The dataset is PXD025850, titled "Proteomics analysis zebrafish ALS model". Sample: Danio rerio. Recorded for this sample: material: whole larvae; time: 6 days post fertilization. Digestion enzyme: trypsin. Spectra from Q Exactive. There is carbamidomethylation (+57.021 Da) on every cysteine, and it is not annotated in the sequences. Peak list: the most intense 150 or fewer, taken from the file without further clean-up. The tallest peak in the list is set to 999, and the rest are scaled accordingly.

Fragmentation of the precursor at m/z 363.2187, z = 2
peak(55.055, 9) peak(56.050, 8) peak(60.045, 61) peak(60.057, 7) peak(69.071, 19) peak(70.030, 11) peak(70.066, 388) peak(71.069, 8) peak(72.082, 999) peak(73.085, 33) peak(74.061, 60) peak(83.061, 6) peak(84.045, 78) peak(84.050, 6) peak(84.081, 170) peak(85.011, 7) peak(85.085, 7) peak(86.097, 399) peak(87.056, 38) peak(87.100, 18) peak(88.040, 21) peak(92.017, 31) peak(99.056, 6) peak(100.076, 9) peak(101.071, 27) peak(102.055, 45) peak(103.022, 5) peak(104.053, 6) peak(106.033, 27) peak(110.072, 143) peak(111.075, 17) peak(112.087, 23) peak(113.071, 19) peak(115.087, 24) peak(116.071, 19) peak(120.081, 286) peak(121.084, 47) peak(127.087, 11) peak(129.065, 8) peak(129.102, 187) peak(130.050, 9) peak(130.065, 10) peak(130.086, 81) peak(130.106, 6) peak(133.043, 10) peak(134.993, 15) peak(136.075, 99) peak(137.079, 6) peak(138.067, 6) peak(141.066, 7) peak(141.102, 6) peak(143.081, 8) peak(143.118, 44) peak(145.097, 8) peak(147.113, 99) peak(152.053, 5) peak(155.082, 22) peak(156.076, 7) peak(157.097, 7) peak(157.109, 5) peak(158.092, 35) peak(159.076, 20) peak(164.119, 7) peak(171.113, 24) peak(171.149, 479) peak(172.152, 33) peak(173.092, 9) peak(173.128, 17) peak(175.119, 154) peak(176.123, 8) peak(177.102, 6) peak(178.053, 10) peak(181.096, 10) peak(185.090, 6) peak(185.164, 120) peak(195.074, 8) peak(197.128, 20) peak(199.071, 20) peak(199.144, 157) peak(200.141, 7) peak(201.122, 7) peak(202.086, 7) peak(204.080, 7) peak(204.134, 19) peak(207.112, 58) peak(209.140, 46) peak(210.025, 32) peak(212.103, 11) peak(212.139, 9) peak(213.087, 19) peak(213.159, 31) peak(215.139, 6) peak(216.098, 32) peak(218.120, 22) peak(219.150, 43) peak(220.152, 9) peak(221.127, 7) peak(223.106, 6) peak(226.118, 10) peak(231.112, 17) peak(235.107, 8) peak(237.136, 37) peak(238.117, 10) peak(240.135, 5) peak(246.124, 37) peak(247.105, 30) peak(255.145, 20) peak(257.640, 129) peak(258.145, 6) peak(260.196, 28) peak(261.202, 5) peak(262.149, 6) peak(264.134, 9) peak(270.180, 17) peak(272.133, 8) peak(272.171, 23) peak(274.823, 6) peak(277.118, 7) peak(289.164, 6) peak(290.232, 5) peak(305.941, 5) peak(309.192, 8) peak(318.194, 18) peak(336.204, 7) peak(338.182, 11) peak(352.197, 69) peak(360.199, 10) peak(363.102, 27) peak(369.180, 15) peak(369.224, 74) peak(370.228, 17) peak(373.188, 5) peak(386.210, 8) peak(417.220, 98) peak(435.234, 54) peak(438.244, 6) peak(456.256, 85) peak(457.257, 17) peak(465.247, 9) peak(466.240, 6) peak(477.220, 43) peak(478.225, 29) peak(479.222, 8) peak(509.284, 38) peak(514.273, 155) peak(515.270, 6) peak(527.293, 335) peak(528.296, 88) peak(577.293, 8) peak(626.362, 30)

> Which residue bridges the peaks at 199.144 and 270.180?
For a gap of 71.036, the match is alanine (A), with residue mass 71.037.

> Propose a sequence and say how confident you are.
VVASPPR (99%)

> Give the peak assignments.
175.119 (y_1), 272.171 (y_2), 369.224 (y_3), 456.256 (y_4), 527.293 (y_5), 626.362 (y_6), 199.144 (b_2), 270.180 (b_3), 157.109 (y_1-H2O), 158.092 (y_1-NH3), 255.145 (y_2-NH3), 352.197 (y_3-NH3), 438.244 (y_4-H2O), 509.284 (y_5-H2O), 171.149 (a_2), 141.066 (int AS-H2O), 143.118 (int VA-CO), 157.097 (int SP-CO), 159.076 (int AS), 171.113 (int VA), 185.090 (int SP), 240.135 (int VAS-H2O), 258.145 (int VAS), 60.045 (imm S), 70.066 (imm P), 72.082 (imm V), 112.087 (imm R-NH3), 71.069 (imm P isotope), 73.085 (imm V isotope), 172.152 (a_2 isotope), 176.123 (y_1 isotope), 370.228 (y_3 isotope), 457.257 (y_4 isotope), 528.296 (y_5 isotope)